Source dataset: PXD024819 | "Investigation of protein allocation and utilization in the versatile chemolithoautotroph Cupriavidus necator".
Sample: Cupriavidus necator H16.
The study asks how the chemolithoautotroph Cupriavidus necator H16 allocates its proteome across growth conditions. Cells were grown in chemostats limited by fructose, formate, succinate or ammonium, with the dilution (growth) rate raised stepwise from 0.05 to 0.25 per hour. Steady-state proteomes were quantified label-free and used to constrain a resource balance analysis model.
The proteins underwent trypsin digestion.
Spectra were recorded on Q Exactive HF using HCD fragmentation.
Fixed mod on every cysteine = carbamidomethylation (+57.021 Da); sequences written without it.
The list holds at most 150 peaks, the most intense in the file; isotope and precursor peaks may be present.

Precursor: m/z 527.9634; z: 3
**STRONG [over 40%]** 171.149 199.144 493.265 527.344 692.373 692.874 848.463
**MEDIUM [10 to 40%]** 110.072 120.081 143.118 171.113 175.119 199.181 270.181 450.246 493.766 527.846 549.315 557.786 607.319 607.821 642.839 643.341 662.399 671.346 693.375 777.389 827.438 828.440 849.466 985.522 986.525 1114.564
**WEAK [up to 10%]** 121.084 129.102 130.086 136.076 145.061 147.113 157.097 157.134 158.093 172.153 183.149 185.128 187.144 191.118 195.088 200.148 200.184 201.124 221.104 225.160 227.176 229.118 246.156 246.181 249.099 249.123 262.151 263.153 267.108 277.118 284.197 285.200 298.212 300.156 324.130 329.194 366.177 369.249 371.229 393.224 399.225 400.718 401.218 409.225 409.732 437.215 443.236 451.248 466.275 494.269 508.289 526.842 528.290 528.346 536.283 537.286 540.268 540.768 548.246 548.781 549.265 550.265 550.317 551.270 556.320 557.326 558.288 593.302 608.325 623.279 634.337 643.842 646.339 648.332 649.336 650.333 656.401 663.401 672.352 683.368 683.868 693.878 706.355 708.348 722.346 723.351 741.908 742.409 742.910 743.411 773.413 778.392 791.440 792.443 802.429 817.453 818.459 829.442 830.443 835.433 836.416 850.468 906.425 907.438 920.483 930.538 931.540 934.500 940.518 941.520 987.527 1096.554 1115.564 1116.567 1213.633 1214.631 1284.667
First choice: VVVAVEHGEIVGFAR
P(correct): 0.99
Other candidates: none close
Mods: none
Elemental formula: C72H116N20O20
Matched intensity: 69%
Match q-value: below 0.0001
Protein: Acetyltransferase (H16_B0069, Q0K549)
Location: 43-57
Precursor neutral mass: 1580.868 Da
Order not shown by the fragments: none
Ion assignments:
- imm. H, 110.072
- imm. F, 120.081
- imm. F isotope, 121.084
- internal VG-CO, 129.102
- internal VA-CO, 143.118
- internal VG, 157.097
- y1-NH3, 158.093
- internal VA, 171.113
- a2, 171.149
- a2 isotope, 172.153
- y1, 175.119
- internal HG, 195.088
- b2, 199.144
- b2 isotope, 200.148
- internal VE-CO, 201.124
- internal VE, 229.118
- y2, 246.156
- internal EH-H2O, 249.099
- internal EH, 267.108
- internal VVA, 270.181
- b3, 298.212
- internal AVE, 300.156
- internal EHG, 324.130
- internal VEH, 366.177
- b4, 369.249
- y3, 393.224
- internal VAVE, 399.225
- internal AVEH, 437.215
- y4, 450.246
- y4 isotope, 451.248
- y9^2, 493.265
- y9^2 isotope, 493.766
- y9^2 2nd isotope, 494.269
- y10-H2O^2, 548.781
- y5, 549.315
- y5 isotope, 550.317
- y10^2, 557.786
- y10^2 isotope, 558.288
- y11^2, 607.319
- y11^2 isotope, 607.821
- y11^2 2nd isotope, 608.325
- y12^2, 642.839
- y12^2 isotope, 643.341
- y12^2 2nd isotope, 643.842
- y6, 662.399
- y6 isotope, 663.401
- y13-H2O^2, 683.368
- y13-H2O^2 isotope, 683.868
- y13^2, 692.373
- y13^2 isotope, 692.874
- y13^2 2nd isotope, 693.375
- y13^2 3rd isotope, 693.878
- y14^2, 741.908
- y14^2 isotope, 742.409
- y14^2 2nd isotope, 742.910
- y14^2 3rd isotope, 743.411
- b8, 791.440
- b8 isotope, 792.443
- y8, 848.463
- y8 isotope, 849.466
- y8 2nd isotope, 850.468
- b9, 920.483
- y9, 985.522
- y9 isotope, 986.525
- y9 2nd isotope, 987.527
- y10-H2O, 1096.554
- y10, 1114.564
- y10 isotope, 1115.564
- y10 2nd isotope, 1116.567
- y11, 1213.633
- y11 isotope, 1214.631
- y12, 1284.667
Likely co-fragmented peptide: IIGVDLNPGR (2+, m/z 527.31): b2 227.176, b3 284.197, y3 329.194, y4 443.236, y5 556.320, y6 671.346, y8 827.438, y9 940.518